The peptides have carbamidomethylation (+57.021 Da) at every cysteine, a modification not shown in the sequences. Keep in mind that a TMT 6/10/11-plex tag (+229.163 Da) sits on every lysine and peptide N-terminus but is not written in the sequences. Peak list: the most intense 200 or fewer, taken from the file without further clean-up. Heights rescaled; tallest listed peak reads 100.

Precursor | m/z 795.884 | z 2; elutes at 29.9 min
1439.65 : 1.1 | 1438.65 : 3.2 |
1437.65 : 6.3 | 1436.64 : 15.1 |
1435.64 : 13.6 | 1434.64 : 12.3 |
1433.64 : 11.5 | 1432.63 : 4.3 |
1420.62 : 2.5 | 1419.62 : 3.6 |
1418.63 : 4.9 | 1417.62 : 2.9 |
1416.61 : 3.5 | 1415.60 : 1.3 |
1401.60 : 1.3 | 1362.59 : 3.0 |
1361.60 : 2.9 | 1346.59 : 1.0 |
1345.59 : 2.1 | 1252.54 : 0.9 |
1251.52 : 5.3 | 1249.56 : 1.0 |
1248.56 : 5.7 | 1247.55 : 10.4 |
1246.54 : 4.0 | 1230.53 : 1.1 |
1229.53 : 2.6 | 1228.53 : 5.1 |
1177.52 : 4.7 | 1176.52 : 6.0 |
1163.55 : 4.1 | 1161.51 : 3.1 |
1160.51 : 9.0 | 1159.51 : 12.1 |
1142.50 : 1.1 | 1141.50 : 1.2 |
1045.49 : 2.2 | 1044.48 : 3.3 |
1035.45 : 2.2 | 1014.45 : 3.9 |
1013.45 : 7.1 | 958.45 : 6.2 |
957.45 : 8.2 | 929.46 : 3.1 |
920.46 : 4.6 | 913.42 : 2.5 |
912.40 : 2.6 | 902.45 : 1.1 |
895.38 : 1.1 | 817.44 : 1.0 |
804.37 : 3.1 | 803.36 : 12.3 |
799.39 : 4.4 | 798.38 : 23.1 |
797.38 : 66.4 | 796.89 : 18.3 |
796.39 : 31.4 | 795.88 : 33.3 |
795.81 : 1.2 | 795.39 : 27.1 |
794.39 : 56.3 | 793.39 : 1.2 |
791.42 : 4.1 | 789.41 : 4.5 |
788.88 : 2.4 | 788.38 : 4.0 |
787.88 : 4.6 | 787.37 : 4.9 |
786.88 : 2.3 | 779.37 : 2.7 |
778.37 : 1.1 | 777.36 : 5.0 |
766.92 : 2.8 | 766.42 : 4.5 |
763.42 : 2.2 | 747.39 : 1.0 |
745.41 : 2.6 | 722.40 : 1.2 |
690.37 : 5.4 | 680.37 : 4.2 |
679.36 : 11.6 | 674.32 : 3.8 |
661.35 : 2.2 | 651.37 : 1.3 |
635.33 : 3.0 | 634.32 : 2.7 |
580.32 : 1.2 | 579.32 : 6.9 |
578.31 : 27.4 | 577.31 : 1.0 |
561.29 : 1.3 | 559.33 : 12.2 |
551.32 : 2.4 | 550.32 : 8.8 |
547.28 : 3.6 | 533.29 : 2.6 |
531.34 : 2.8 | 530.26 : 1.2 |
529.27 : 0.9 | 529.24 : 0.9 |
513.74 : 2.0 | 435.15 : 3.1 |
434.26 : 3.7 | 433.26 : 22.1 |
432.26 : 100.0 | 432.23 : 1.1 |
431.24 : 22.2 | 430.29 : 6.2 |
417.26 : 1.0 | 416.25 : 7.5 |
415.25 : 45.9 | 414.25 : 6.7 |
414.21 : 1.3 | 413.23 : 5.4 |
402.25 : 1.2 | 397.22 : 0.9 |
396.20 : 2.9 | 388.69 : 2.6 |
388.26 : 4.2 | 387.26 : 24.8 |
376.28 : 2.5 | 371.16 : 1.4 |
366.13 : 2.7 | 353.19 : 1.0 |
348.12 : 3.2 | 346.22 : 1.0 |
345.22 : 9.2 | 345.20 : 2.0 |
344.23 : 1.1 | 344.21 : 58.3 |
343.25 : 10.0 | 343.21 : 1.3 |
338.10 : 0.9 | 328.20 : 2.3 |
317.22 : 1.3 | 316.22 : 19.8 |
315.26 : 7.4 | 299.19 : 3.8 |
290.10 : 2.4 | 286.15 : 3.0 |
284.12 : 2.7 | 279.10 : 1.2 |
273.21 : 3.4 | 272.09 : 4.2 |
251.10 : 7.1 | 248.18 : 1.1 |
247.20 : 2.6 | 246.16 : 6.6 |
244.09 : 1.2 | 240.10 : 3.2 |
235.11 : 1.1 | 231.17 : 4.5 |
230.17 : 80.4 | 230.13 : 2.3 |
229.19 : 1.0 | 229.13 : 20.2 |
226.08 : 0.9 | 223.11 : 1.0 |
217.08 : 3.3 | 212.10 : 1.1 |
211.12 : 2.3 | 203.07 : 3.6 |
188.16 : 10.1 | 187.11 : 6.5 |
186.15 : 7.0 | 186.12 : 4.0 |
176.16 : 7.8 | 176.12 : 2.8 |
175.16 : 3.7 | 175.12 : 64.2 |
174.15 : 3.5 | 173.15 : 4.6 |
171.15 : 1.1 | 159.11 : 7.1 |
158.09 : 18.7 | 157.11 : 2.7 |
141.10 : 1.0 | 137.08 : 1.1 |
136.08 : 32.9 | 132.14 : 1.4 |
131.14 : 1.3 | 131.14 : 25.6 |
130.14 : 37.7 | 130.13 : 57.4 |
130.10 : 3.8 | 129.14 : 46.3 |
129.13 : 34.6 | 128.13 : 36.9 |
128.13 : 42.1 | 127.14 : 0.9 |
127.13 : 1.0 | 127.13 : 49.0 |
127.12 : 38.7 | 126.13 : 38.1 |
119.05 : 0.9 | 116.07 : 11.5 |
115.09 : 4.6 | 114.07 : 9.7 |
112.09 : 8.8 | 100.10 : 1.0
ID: NAYTDYSDSVAR (confidence 0.99)
Molecular formula: C65[13C]4H104N17[15N]O25
Intensity explained: 70%
Backbone bonds with an ion: 10 of 11
Protein match: Transmembrane anterior posterior transformation protein 1 (Tapt1, Q4VBD2)
Neutral mass: 1589.753 Da
Residues whose order the peaks leave open: D5-Y6
Fragment assignments: 112.09 Imm-R-NH3, 126.13 reporter, 127.12 reporter, 127.13 reporter, 127.13 reporter, 127.14 reporter, 128.13 reporter, 128.13 reporter, 129.13 reporter, 129.14 reporter, 130.13 reporter, 130.14 reporter, 131.14 reporter, 131.14 reporter, 132.14 reporter+i, 136.08 Imm-Y, 137.08 Imm-Y+i, 157.11 y1-H2O, 158.09 y1-NH3, 159.11 internal SV-CO, 175.12 y1, 176.12 y1+i, 187.11 internal SV, 203.07 internal SD, 217.08 internal TD, 223.11 internal YS-CO, 229.13 y2-NH3, 230.13 y2-NH3+i, 230.17 cleaved tag, 231.17 cleaved tag+i, 235.11 internal AY, 246.16 y2, 251.10 internal YS, 272.09 internal SDS-H2O, 279.10 internal DY, 290.10 internal SDS, 316.22 a1, 317.22 a1+i, 328.20 y3-NH3, 344.21 b1, 345.22 b1+i, 346.22 b1+2i, 348.12 internal DYS-H2O, 366.13 internal DYS, 387.26 a2, 388.26 a2+i, 414.25 y4-H2O, 415.25 b2, 416.25 b2+i, 417.26 b2+2i, 432.26 y4, 433.26 y4+i, 434.26 y4+2i, 529.27 y5-H2O, 530.26 y5-NH3, 547.28 y5, 550.32 a3, 551.32 a3+i, 561.29 b3-NH3, 578.31 b3, 579.32 b3+i, 580.32 b3+2i, 634.32 y6, 651.37 a4, 661.35 b4-H2O, 679.36 b4, 680.37 b4+i, 777.36 b5-NH3, 778.37 b5-NH3+i, 779.37 y7-H2O, 786.88 prec-H2O^2, 787.37 prec-NH3^2, 787.88 prec-NH3^2+i, 788.38 prec-NH3^2+2i, 788.88 prec-NH3^2+3i, 795.88 prec^2, 796.39 prec^2+i, 796.89 prec^2+2i, 895.38 y8-NH3, 912.40 y8, 929.46 a6, 957.45 b6, 958.45 b6+i, 1013.45 y9, 1014.45 y9+i, 1044.48 b7, 1045.49 b7+i, 1141.50 b8-H2O, 1142.50 b8-H2O+i, 1159.51 b8, 1160.51 b8+i, 1161.51 b8+2i, 1176.52 y10, 1177.52 y10+i, 1228.53 b9-H2O, 1229.53 b9-H2O+i, 1230.53 b9-H2O+2i, 1246.54 b9, 1247.55 y11, 1248.56 y11+i, 1249.56 y11+2i

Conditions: Organism(s): Mus musculus. Conditions of this sample: strain: C57BL/6 background; material: tibialis anterior muscle; health: mixed: healthy and Duchenne muscular dystrophy models; time: 80 weeks of age; multiplexed genotypes: wild type, mdx, mdx52 (3 mice each); fraction: IEF fraction 23. Digestion of the proteins employed trypsin. Setup: Q Exactive, HCD.